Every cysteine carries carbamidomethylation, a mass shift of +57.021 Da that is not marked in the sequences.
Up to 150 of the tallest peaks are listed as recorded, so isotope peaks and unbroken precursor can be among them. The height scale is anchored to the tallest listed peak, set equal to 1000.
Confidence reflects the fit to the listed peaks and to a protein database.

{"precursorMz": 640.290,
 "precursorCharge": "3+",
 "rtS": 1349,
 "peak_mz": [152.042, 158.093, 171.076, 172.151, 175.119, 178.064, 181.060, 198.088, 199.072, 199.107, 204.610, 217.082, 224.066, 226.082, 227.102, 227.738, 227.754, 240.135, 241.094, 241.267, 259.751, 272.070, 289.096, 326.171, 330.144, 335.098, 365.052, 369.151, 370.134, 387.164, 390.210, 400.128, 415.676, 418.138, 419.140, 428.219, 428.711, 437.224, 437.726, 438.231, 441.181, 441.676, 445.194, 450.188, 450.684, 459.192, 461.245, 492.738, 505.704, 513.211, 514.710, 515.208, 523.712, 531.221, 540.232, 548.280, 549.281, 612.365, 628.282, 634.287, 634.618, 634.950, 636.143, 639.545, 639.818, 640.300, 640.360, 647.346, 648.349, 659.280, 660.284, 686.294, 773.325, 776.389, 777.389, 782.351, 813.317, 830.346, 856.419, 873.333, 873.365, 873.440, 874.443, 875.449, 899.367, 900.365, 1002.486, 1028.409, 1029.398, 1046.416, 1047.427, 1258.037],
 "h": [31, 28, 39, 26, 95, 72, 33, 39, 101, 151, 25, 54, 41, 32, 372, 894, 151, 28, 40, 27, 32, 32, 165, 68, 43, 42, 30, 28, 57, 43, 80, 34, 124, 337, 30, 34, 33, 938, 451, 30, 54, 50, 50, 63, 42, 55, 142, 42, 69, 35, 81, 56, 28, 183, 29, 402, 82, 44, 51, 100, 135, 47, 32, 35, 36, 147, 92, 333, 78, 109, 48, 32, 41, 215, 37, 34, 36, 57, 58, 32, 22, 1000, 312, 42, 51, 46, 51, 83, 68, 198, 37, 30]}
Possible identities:
1. CQEIQNGSEPEVSASQR - 0.99
Modifications: only the fixed ones
Elemental formula: C75H123N25O32S
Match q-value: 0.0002
Residues whose order the peaks leave open: C1-Q2, S15-Q16
Assignments: [(175.119, "y1 +R"), (390.210, "y3 +SQ"), (461.245, "y4 +A"), (548.280, "y5 +S"), (647.346, "y6 +V"), (776.389, "y7 +E"), (873.440, "y8 +P"), (437.224, "y8²⁺"), (1002.486, "y9 +E"), (289.096, "b2 +CQ"), (418.138, "b3 +E"), (531.221, "b4 +I"), (659.280, "b5 +Q"), (773.325, "b6 +N"), (830.346, "b7 +G"), (1046.416, "b9 +SE"), (158.093, "y1-NH3"), (856.419, "y8-NH3"), (428.219, "y8-H2O²⁺"), (428.711, "y8-NH3²⁺"), (492.738, "y9-H2O²⁺"), (272.070, "b2-NH3"), (400.128, "b3-H2O"), (513.211, "b4-H2O"), (813.317, "b7-NH3"), (899.367, "b8-H2O"), (1028.409, "b9-H2O"), (1029.398, "b9-NH3"), (634.287, "parent-H2O³⁺"), (634.618, "parent-NH3³⁺"), (199.072, "internal-SE-H2O"), (199.107, "internal-EP-CO"), (217.082, "internal-SE"), (227.102, "internal-EP"), (326.171, "internal-PEV"), (387.164, "internal-QNGS"), (419.140, "b3 13C"), (437.726, "y8²⁺ 13C"), (438.231, "y8²⁺ 13C2"), (549.281, "y5 13C"), (634.950, "parent-NH3³⁺ 13C"), (648.349, "y6 13C"), (660.284, "b5 13C"), (777.389, "y7 13C"), (874.443, "y8 13C"), (875.449, "y8 13C2"), (900.365, "b8-H2O 13C"), (1047.427, "b9 13C")]

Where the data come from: Cleaved with trypsin. Fragmentation by HCD.